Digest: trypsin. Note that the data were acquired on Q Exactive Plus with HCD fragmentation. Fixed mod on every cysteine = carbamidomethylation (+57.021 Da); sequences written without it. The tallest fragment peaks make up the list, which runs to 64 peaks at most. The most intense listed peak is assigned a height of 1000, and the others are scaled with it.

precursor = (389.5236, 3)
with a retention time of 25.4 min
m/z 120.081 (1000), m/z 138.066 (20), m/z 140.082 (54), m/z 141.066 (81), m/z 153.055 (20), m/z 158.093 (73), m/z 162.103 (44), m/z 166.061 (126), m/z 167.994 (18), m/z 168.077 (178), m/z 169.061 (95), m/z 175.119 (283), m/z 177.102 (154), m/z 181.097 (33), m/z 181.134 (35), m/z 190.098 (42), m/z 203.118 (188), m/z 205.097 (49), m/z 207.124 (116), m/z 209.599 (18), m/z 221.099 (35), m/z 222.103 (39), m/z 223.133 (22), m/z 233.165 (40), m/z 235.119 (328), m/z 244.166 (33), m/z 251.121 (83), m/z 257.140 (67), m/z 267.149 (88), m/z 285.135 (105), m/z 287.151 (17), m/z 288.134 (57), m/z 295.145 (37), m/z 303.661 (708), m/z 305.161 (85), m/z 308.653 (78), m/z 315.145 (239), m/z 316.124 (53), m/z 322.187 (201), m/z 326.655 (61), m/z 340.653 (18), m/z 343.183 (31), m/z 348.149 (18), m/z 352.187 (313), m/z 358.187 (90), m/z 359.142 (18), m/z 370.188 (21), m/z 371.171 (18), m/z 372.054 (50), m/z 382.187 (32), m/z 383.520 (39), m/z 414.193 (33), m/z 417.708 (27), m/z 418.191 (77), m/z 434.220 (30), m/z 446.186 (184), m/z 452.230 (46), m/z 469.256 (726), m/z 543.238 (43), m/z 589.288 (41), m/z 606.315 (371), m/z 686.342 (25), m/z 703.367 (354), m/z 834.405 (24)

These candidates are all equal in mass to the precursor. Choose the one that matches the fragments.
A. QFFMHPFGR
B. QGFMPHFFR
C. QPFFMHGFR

Answer: B, QGFMPHFFR. Looking at matched b and y ions, we get 1 for A, 9 for B and 2 for C.

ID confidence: 99%
Fragment matches:
* 120.081 = Imm-F
* 469.256 = y3
* 303.661 = y4^2
* 606.315 = y4
* 703.367 = y5
* 235.119 = int PH
* 352.187 = y5^2
* 175.119 = y1
* 315.145 = b3-18
* 322.187 = y2
* 446.186 = b4-18
* 168.077 = b2-18
* 177.102 = int GF-28
* 207.124 = int PH-28
* 285.135 = int HF
* 169.061 = b2-17
* 305.161 = a3
* 158.093 = a2
* 257.140 = int HF-28
* 205.097 = int GF
* 452.230 = y3-17
* 543.238 = b5-18
* 589.288 = y4-17
* 383.520 = p-18^3
* 295.145 = y4-17^2
* 382.187 = int PHF
* 417.708 = y6^2
* 686.342 = y5-17
* 834.405 = y6
* 340.653 = b6-18^2